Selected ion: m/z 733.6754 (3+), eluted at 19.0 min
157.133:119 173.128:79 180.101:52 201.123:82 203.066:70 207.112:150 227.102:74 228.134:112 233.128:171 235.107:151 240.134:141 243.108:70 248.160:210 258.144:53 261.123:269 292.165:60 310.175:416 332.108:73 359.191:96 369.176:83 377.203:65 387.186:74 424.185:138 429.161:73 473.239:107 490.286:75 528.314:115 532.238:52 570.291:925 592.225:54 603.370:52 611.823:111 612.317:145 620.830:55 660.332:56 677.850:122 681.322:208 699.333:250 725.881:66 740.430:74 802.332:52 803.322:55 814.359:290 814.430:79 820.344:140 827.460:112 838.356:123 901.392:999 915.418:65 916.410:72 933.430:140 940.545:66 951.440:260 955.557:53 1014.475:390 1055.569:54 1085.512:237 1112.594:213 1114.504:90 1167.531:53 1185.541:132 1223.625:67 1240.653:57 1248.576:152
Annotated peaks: y2 +YK at 310.175; y3 +Y at 473.239; y4 +P at 570.291; y5 +E at 699.333; y6 +D at 814.359; y7 +S at 901.392; y8 +I at 1014.475; y9 +A at 1085.512; y10 +Y at 1248.576; b2 +EK at 258.144; b3 +E at 387.186; b7 at 838.356; b8 +I at 951.440; b9 +Y at 1114.504; b10 +A at 1185.541; y2-H2O at 292.165; b2-H2O at 240.134; b3-H2O at 369.176; b4-H2O at 532.238; b7-H2O at 820.344; b8-H2O at 933.430; b10-H2O at 1167.531; a3 at 359.191; int. SI-CO at 173.128; int. SI at 201.123; int. SD at 203.066; int. YA-CO at 207.112; int. EP at 227.102; int. PY-CO at 233.128; int. YA at 235.107; int. PY at 261.123; int. SDE at 332.108; int. PYY at 424.185; int. SDEP at 429.161
Ranking: {"EKEYNSSIYAISDEPYYK": "99%"}
PTMs: none; Theoretical neutral mass: 2198.0055 Da; Mass error: -0.5 ppm; Share of listed intensity explained: 71%; Protein match: Aminotransferase (Cthe_0580, A3DCY7); Stretches of unproven order: E1-K2, Y4-S7, Y17-K18
Likely interfering peptide: INQGDLSHLIETK, 2+, precursor 734.39. Ions: b2 at 228.134; y2 at 248.160; y3 at 377.203; y4 at 490.286; y5 at 603.370; y6 at 740.430; y7 at 827.460; y8 at 940.545; y9 at 1055.569; y10 at 1112.594; y11 at 1240.653

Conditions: Sample conditions: organism: SEM1b microbial consortium (Ruminiclostridium thermocellum, Coprothermobacter proteolyticus, Methanothermobacter thermautotrophicus and others); material: cells from culture; medium: spruce cellulose medium; time: 18 h. Enzyme used for proteolysis: trypsin. Setup: Q Exactive, HCD.